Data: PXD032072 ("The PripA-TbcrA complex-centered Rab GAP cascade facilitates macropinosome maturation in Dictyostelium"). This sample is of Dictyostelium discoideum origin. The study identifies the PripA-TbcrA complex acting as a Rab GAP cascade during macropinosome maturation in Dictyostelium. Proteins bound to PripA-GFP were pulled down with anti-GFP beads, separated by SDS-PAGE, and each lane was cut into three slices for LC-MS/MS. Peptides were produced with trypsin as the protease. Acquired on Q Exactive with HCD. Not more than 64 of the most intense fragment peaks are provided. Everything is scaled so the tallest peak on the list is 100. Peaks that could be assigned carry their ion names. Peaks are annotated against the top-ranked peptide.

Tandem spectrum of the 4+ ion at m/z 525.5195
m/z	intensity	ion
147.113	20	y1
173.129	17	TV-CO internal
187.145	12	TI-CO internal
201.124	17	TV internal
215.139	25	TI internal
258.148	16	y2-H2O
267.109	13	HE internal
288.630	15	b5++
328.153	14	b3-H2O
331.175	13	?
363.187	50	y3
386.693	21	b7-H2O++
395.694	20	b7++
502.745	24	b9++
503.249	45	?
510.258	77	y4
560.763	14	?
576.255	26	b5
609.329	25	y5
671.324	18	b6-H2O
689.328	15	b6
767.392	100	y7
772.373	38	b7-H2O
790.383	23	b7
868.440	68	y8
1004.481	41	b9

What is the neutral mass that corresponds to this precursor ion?
Take the m/z, subtract 1.00728, multiply what remains by 4, and you get 2098.049 Da.

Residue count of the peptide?
Residue count: 19.

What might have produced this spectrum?
AHHETITVDNITSAVFSEK
Posterior probability: 0.99

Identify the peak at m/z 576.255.
mz=576.255; ion=b5; description=the first 5 residues (AHHET), charge 1+